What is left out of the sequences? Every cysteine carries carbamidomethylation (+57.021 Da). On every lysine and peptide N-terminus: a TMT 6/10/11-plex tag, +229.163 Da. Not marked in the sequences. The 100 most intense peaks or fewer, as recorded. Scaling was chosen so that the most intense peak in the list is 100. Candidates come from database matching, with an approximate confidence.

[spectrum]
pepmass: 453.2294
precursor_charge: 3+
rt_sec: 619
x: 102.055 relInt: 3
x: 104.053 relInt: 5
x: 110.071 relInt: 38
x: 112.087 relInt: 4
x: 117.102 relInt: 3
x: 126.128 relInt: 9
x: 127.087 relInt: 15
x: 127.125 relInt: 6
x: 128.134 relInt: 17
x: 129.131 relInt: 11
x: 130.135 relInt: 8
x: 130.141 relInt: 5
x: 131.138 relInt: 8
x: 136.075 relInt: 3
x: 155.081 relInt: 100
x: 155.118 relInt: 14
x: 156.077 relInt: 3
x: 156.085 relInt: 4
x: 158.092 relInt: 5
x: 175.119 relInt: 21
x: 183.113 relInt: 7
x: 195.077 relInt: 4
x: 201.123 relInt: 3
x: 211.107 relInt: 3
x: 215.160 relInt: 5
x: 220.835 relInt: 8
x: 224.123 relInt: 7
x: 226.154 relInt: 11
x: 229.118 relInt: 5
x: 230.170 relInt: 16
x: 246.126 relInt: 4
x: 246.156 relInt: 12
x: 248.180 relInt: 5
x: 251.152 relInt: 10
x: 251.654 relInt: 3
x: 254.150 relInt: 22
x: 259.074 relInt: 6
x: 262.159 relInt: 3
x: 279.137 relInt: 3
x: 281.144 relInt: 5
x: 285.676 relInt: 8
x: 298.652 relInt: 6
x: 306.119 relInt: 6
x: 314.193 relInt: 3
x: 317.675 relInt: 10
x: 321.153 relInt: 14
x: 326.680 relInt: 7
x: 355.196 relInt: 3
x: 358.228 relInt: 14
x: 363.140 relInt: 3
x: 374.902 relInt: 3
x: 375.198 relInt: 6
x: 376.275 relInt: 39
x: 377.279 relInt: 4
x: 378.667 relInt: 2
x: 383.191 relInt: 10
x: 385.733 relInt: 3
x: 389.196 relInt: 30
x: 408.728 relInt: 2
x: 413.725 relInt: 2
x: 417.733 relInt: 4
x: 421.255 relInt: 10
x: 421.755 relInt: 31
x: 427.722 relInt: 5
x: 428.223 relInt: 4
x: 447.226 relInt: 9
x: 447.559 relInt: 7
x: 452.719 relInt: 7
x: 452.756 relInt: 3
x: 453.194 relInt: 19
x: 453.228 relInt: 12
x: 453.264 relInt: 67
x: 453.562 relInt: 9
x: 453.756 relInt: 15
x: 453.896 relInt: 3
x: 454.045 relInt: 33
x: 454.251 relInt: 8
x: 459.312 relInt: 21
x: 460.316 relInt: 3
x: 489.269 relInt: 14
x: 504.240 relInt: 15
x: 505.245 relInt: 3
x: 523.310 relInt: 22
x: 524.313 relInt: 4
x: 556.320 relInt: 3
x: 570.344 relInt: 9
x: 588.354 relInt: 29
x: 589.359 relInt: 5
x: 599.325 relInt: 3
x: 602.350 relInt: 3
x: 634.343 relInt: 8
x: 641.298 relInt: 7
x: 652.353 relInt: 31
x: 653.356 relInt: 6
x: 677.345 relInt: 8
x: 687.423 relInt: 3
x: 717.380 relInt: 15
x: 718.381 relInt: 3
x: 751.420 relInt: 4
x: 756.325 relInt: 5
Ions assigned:
y(1) +R	175.119
y(2) +A	246.156
y(3) +E	375.198
y(4) +E	504.240
y(5) +H	641.298
y(5)²⁺	321.153
y(6) +D	756.325
y(6)²⁺	378.667
b(1) +Q	358.228
b(2) +M	489.269
b(3) +I	602.350
b(4) +D	717.380
b(5)²⁺ +H	427.722
y(1)-NH3	158.092
precursor-H2O³⁺	447.226
precursor³⁺	453.228
Imm-E	102.055
Imm-M	104.053
Imm-H	110.071
Imm-R-NH3	112.087
intact tag	230.170
tag reporter	126.128
tag reporter	127.125
tag reporter	128.134
tag reporter	129.131
tag reporter	130.135
tag reporter	130.141
tag reporter	131.138
b(5)²⁺ M+1	428.223
precursor-H2O³⁺ M+1	447.559
precursor³⁺ M+1	453.562
precursor³⁺ M+2	453.896
y(4) M+1	505.245
b(4) M+1	718.381
First choice: QMIDHEEAR
Assignment confidence: 99%
PTMs: only the fixed ones | Mass error: +0.4 ppm | Cleavages seen: 8 of 8 | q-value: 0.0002

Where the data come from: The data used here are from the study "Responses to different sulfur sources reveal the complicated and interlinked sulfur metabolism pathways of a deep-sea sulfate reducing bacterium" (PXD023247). Species sampled: Oceanidesulfovibrio marinus. Cells lysed by sonication in 8 M urea; reduced, alkylated, trypsin digested; TMT labelled, pooled; high-pH reverse-phase fractionation; nanoLC-MS/MS on Q Exactive Plus, NSI positive mode, data-dependent acquisition. Sample details: run type: fraction series; strain: CS1; material: cells. Digestion was done with trypsin. Instrument and fragmentation method: Q Exactive Plus, HCD.